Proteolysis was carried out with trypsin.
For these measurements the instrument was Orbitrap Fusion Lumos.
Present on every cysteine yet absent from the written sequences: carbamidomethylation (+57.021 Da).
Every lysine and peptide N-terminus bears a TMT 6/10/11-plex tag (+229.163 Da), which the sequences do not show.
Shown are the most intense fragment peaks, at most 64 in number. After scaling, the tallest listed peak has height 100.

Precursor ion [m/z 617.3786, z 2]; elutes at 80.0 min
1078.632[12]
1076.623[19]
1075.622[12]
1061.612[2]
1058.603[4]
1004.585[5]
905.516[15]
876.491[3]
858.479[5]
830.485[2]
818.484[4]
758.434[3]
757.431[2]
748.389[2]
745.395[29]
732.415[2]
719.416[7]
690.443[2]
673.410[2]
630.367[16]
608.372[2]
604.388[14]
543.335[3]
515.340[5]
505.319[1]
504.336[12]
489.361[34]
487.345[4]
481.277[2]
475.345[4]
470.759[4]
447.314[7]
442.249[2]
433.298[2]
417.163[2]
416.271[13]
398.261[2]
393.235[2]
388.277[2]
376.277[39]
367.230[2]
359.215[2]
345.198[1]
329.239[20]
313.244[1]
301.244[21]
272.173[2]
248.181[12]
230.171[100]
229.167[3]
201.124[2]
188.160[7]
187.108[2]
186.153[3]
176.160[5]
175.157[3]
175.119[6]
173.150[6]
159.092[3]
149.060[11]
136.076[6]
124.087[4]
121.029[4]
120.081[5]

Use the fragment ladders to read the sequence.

Neutral mass 1232.743 Da (precursor m/z 617.3786, 2+).

y-ion ladder, read starting at the C-terminus, from H2O plus a proton (19.018):
y1 376.277: +357.259 = K(+229.16)
y2 489.361: +113.084 = L/I
y3 604.388: +115.027 = D
y4 719.416: +115.028 = D
y5 818.484: +99.068 = V
y6 905.516: +87.032 = S
Going from the last y ion to the whole peptide (MH+): 328.23 = V with the terminal +229.16

Series: b; read from: N-terminus; start: a proton (1.007):
b1 329.239: +328.232 = V with the terminal +229.16
b2 416.271: +87.032 = S
b3 515.340: +99.069 = V
b4 630.367: +115.027 = D
b5 745.395: +115.028 = D
b6 858.479: +113.084 = L/I
From the last b ion up to MH+ less water: 357.26 = K(+229.16)

Sequence matched: VSVDDLK (theoretical mass 1232.738 Da). These steps cannot tell L from I.

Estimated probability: 99%
Interpreted peaks:
int. SV 187.108
cleaved tag 230.171
a1 301.244
b1 329.239
y1 376.277
a2 388.277
b2-H2O 398.261
b2 416.271
int. SVDD 417.163
a3 487.345
y2 489.361
b3 515.340
y3 604.388
p-H2O²⁺ 608.372
b4 630.367
y4 719.416
b5 745.395
y5 818.484
a6 830.485
b6 858.479
y6 905.516